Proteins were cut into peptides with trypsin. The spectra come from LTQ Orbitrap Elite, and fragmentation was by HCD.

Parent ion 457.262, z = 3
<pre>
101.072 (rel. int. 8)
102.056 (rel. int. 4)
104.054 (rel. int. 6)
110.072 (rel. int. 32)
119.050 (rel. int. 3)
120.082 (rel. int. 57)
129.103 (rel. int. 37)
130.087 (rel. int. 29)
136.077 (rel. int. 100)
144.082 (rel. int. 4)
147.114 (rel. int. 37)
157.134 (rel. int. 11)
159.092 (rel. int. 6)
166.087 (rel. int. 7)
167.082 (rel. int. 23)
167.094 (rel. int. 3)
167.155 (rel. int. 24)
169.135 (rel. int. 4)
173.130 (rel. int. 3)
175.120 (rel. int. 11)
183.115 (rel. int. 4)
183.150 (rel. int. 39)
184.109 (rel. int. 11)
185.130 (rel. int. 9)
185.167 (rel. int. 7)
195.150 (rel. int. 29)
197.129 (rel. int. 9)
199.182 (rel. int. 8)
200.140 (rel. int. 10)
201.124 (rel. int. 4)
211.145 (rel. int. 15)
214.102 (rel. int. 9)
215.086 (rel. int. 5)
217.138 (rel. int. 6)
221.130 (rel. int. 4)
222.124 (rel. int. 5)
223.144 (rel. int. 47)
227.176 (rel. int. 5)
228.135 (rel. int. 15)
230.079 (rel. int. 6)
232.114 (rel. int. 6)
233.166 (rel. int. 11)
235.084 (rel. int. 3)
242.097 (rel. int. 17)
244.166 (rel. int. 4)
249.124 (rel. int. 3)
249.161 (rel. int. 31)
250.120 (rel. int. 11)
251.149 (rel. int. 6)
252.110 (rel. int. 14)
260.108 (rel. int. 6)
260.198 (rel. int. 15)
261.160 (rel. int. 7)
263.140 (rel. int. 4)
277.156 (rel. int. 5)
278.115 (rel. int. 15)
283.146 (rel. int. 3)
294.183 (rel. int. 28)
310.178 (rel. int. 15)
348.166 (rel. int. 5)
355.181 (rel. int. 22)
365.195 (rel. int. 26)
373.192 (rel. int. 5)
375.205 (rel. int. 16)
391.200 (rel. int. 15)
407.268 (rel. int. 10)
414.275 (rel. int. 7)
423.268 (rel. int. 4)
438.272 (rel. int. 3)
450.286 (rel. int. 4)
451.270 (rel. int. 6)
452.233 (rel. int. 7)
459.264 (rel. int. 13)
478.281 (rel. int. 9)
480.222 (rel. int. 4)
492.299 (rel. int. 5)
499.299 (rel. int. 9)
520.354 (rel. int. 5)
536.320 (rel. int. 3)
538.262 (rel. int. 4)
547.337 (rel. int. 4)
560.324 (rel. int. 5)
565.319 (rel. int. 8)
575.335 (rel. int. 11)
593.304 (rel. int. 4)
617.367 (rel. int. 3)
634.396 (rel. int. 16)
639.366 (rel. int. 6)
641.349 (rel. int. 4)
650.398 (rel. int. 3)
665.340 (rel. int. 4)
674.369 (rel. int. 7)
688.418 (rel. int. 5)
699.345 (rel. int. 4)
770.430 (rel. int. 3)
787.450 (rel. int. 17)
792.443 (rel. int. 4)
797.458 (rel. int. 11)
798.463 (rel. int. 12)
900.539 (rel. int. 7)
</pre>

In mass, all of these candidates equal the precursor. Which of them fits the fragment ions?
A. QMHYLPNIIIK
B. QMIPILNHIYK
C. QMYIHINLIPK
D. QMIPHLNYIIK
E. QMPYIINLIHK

Answer: B

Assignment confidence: 99%
Peaks accounted for: 101.072: a1 | 104.054: immonium M | 110.072: immonium H | 129.103: y1-H2O | 130.087: y1-NH3 | 136.077: immonium Y | 147.114: y1 | 232.114: a2 | 242.097: b2-H2O | 260.108: b2 | 310.178: y2 | 355.181: b3-H2O | 365.195: LNH internal | 373.192: b3 | 423.268: y3 | 438.272: PILN internal | 452.233: b4-H2O | 478.281: ILNH internal | 499.299: y8²⁺ | 560.324: y4 | 565.319: b5-H2O | 575.335: PILNH internal | 674.369: y5 | 688.418: PILNHI internal | 770.430: y6-NH3 | 787.450: y6 | 792.443: b7-H2O | 900.539: y7